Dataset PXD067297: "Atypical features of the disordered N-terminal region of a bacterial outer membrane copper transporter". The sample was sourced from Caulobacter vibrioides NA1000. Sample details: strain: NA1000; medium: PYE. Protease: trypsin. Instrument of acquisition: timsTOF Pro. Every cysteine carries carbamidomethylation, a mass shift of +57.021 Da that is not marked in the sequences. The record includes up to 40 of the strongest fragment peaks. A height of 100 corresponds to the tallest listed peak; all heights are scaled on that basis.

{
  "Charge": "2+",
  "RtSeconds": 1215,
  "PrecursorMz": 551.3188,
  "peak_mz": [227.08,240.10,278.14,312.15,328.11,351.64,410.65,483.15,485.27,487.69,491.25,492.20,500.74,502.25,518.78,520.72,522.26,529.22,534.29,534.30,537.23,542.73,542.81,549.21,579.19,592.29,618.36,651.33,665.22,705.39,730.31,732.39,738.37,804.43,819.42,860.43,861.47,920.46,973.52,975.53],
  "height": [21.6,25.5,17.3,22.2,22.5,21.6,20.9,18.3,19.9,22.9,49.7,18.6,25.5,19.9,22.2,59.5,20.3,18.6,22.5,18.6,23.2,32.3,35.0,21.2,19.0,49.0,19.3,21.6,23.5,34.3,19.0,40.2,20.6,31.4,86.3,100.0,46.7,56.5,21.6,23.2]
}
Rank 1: KIGADVIETR (prob. 90%)
Formula: C47H84N14O16
Monoisotopic mass: 1100.6190 Da
Precursor mass error: +3.7 ppm
Bond coverage: 4 of 9
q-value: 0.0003
Protein: Two-component response regulator (CCNA_01362, A0A0H3C740)
Position in protein: 201-210
Species: Caulobacter vibrioides
Neutral mass: 1100.623 Da
Order not shown by the fragments: G3-A4, V6-R10
Fragment ions: 485.27 is b5 | 542.81 is prec-NH3²⁺ | 732.39 is y6 | 860.43 is y8 | 973.52 is y9